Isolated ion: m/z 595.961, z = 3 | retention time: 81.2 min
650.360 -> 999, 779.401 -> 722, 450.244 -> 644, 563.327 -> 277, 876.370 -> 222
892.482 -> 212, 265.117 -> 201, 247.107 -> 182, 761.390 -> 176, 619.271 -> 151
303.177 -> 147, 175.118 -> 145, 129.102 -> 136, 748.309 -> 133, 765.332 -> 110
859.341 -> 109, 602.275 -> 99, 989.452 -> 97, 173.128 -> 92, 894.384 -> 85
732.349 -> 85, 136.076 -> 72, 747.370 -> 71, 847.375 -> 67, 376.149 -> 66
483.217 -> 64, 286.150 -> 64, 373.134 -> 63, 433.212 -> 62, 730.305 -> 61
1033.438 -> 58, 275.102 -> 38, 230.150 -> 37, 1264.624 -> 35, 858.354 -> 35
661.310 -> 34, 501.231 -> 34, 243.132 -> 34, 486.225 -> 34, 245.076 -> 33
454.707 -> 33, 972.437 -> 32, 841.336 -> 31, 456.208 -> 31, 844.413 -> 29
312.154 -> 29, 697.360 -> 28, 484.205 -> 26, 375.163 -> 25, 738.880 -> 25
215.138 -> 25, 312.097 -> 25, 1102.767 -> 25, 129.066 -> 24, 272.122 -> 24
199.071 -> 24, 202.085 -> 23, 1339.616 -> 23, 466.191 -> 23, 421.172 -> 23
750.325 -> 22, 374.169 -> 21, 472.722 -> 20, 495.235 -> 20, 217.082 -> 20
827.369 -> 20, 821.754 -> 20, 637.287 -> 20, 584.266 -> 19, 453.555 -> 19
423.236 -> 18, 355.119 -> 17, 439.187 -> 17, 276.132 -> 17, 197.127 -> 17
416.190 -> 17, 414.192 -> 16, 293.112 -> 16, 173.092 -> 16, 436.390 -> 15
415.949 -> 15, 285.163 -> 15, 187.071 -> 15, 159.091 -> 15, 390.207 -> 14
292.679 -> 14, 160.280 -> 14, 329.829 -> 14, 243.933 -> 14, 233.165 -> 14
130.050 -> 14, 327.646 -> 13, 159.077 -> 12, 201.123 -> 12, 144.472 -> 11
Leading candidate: EYTKDEQLESLFQR
Probability: 99%
Calculated mass: 1784.8581 Da | Share of listed intensity explained: 72% | Cleavages seen: 10 of 13 | Protein's organism: Homo sapiens | Stretches of unproven order: E1-Y2, T3-K4, E6-Q7
Peak annotations:
650.360	y5
779.401	y6
450.244	y3
563.327	y4
876.370	b7-H2O
892.482	y7
265.117	a2
761.390	y6-H2O
619.271	b5-H2O
303.177	y2
175.118	y1
748.309	b6-H2O
989.452	b8-H2O
173.128	internal SL-CO
894.384	b7
136.076	imm. Y
747.370	y12(2+)
376.149	b3-H2O
286.150	y2-NH3
373.134	internal DEQ
433.212	y3-NH3
275.102	b2-H2O
230.150	internal TK
1264.624	y10
501.231	internal KDEQ
243.132	internal LE
245.076	internal DE
215.138	internal LE-CO
199.071	internal ES-H2O
495.235	b8-H2O(2+)
217.082	internal ES
637.287	b5
439.187	b7-NH3(2+)
276.132	internal FQ
293.112	b2
390.207	y6(2+)
201.123	internal SL

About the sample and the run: The sample under study is from Homo sapiens. Experimental condition: strain: K562; treatment: none (nuclear proteome); extract: nuclear extract, FASP digest; method: label-free, SAX fractionation; fraction: SAX pH 3. The method of fragmentation was HCD.